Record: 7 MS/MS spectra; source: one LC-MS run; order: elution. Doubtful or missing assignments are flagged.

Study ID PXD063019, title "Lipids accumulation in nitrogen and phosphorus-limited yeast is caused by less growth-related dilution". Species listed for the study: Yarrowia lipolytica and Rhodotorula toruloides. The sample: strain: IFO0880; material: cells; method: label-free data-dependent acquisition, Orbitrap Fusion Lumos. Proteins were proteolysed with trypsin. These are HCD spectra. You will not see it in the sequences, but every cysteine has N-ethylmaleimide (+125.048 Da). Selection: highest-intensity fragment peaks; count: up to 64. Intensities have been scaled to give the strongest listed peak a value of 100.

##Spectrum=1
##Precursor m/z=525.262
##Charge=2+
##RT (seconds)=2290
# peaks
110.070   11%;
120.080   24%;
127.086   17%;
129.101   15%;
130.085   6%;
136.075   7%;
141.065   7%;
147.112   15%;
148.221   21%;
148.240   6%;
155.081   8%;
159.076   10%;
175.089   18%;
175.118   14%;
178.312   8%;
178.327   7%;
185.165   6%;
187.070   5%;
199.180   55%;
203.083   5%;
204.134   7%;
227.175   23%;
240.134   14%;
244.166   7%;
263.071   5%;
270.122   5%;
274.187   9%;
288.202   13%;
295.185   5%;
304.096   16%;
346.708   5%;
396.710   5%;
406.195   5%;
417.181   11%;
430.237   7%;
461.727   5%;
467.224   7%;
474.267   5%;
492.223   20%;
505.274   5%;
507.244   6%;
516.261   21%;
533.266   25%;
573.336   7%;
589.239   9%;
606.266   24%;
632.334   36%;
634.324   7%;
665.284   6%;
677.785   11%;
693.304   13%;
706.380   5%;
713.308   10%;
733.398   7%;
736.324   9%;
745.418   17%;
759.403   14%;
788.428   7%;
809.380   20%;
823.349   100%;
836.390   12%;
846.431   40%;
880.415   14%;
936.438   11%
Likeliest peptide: LLSAEEMEK
Certainty: near certain
Other candidates: none close
Identified fragments: 129.10 y1-H2O+, 130.09 y1-NH3+, 147.11 y1+, 199.18 a2+, 227.18 b2+, 516.26 parent-H2O++, 665.28 y5+, 736.32 y6+, 823.35 y7+, 936.44 y8+

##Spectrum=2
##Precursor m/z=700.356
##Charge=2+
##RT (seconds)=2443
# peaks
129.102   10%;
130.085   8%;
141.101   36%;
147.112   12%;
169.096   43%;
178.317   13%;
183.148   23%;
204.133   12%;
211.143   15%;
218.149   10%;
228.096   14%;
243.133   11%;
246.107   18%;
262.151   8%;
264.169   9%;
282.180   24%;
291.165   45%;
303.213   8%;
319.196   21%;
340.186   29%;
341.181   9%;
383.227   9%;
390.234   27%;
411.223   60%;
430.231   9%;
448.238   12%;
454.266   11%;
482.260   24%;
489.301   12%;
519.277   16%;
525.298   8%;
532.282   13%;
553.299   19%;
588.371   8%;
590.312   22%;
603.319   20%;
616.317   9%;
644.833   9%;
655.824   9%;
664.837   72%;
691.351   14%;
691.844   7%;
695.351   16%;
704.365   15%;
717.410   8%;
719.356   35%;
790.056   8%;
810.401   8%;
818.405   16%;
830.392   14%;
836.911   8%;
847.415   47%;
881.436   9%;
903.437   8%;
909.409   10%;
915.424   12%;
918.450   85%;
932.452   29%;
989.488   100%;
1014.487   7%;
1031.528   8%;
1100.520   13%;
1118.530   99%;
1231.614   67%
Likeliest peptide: APLEAAQEAAETAK
Certainty: near certain
Other candidates: none close
Identified fragments: 129.10 y1-H2O+, 130.09 y1-NH3+, 141.10 a2+, 147.11 y1+, 169.10 b2+, 183.15 internal PL-CO, 211.14 internal PL, 218.15 y2+, 243.13 internal LE, 264.17 b3-H2O+, 282.18 b3+, 319.20 y3+, 340.19 internal PLE, 383.23 a4+, 411.22 b4+, 430.23 y4-H2O+, 448.24 y4+, 454.27 a5+, 482.26 b5+, 519.28 y5+, 553.30 b6+, 590.31 y6+, 664.84 y13++, 691.35 parent-H2O++, 691.84 parent-NH3++, 719.36 y7+, 810.40 b8+, 830.39 y8-NH3+, 847.42 y8+, 881.44 b9+, 918.45 y9+, 989.49 y10+, 1100.52 y11-H2O+, 1118.53 y11+, 1231.61 y12+

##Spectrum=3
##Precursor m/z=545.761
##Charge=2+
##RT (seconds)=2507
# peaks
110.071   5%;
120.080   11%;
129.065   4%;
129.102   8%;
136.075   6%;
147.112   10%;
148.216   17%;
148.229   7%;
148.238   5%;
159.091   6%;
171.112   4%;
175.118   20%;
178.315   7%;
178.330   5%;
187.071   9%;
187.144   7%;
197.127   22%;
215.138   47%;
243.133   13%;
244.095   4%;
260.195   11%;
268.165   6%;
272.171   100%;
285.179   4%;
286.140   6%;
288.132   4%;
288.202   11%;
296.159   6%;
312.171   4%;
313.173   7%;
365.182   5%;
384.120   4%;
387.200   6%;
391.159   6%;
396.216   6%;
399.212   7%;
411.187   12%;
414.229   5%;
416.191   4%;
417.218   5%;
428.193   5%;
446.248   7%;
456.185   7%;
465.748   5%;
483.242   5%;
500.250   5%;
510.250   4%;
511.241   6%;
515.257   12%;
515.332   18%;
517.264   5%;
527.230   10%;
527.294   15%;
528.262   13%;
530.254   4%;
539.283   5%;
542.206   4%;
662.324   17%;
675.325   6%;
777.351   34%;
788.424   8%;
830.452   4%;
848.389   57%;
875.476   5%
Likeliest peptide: EIADFQDPR
Certainty: near certain
Other candidates: none close
Identified fragments: 120.08 imm. F, 175.12 y1+, 187.07 internal AD, 215.14 a2+, 243.13 b2+, 244.10 internal QD, 272.17 y2+, 296.16 b3-H2O+, 387.20 y3+, 391.16 internal DFQ, 411.19 b4-H2O+, 515.26 y4+, 662.32 y5+, 777.35 y6+, 848.39 y7+

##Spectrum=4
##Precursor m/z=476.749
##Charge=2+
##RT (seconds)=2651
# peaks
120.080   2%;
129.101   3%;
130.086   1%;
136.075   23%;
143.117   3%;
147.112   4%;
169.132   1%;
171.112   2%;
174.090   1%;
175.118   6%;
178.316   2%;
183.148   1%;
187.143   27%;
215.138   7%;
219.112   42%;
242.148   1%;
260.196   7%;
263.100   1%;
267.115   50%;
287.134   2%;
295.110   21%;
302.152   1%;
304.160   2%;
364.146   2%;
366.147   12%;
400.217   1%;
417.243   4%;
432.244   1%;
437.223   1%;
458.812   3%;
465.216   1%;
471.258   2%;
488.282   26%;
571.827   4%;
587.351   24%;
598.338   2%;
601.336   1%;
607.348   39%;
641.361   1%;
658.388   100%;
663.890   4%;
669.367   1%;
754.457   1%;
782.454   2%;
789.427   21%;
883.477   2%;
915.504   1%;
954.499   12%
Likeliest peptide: YMAVALER
Certainty: near certain
Other candidates: none close
Identified fragments: 136.08 imm. Y, 143.12 internal AV-CO, 171.11 internal AV, 175.12 y1+, 242.15 internal AVA, 267.12 a2+, 287.13 y2-NH3+, 295.11 b2+, 302.15 internal MAV, 304.16 y2+, 366.15 b3+, 400.22 y3-NH3+, 417.24 y3+, 437.22 a4+, 465.22 b4+, 471.26 y4-NH3+, 488.28 y4+, 587.35 y5+, 641.36 y6-NH3+, 658.39 y6+, 789.43 y7+

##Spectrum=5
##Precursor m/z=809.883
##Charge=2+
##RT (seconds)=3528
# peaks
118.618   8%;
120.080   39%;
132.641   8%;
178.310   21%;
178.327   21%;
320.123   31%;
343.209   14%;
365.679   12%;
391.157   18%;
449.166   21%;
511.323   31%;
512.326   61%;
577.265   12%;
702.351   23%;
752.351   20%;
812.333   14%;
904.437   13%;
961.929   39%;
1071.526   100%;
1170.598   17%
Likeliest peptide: DGFEVPADQPTSDIK
Certainty: toss-up
Other candidates: none close
Identified fragments: 120.08 imm. F, 320.12 b3+, 449.17 b4+, 1071.53 y10+, 1170.60 y11+

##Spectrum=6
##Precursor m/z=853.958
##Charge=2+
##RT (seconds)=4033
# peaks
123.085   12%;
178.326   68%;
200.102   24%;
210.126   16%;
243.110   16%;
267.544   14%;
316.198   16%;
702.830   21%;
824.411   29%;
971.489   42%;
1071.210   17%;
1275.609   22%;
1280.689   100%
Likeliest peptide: ALNQPLVFPGSSVSYK
Certainty: toss-up
Other candidates: none close
Identified fragments: 243.11 internal NQ, 824.41 y8+, 971.49 y9+, 1280.69 y12+

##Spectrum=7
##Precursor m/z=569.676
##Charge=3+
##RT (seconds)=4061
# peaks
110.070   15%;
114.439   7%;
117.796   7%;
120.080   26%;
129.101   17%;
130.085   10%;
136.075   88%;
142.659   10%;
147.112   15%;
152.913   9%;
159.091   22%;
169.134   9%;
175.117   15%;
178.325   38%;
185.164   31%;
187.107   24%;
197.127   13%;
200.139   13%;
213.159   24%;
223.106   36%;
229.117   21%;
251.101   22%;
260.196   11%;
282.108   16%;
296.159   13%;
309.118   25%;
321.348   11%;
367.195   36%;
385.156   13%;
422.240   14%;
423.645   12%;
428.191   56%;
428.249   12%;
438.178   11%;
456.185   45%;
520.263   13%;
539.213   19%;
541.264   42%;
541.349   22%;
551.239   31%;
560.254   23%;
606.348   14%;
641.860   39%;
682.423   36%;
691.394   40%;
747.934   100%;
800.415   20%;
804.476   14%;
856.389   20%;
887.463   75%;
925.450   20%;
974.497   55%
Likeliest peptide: VLLVAGERDGALPGVLK
Certainty: near certain
Other candidates: none close
Identified fragments: 129.10 y1-H2O+, 130.09 y1-NH3+, 147.11 y1+, 185.16 a2+, 213.16 b2+, 260.20 y2+, 641.86 y13++, 691.39 y14++, 747.93 y15++, 804.48 y16++